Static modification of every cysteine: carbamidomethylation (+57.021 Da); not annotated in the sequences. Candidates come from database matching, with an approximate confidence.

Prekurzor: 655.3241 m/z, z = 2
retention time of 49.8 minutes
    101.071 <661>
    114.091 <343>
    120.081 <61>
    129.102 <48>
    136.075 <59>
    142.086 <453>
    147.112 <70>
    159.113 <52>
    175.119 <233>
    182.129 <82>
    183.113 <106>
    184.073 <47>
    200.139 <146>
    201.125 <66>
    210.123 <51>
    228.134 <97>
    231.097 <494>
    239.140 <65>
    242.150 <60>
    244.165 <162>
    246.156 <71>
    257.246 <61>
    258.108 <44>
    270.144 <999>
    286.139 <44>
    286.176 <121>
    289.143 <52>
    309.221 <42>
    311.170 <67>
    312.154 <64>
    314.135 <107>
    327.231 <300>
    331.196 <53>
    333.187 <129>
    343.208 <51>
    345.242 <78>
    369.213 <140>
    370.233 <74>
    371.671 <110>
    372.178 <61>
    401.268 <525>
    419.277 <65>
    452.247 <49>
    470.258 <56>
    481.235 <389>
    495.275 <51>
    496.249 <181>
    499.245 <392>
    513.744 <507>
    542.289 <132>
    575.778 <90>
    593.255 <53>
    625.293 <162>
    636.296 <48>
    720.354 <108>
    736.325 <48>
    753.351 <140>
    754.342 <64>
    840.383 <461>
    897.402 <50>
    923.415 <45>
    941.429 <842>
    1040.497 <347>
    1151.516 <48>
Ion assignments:
* 270.144 = b2
* 941.429 = y8
* 101.071 = immonium Q
* 840.383 = y7
* 142.086 = b1
* 1040.497 = y9
* 114.091 = a1
* 175.119 = y1
* 496.249 = y4
* 625.293 = y5
* 200.139 = internal-QV-CO
* 369.213 = b3
* 753.351 = y6
* 333.187 = y3
* 228.134 = internal-QV
* 575.778 = y10-H2O++
* 246.156 = y2
* 242.150 = a2
* 136.075 = immonium Y
* 470.258 = b4
* 452.247 = b4-H2O
* 736.325 = y6-NH3
* 923.415 = y8-H2O
* 258.108 = internal-QE
ID: [Acetyl]-VQVTSQEYSAR
Probability: 0.99
Calculated monoisotopic mass: 1308.6310 Da
Mass error: +2.0 ppm
Matched intensity: 54%
Taxon: Homo sapiens

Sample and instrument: This one is from Homo sapiens. The digesting enzyme was trypsin. Fragmentation technique: HCD.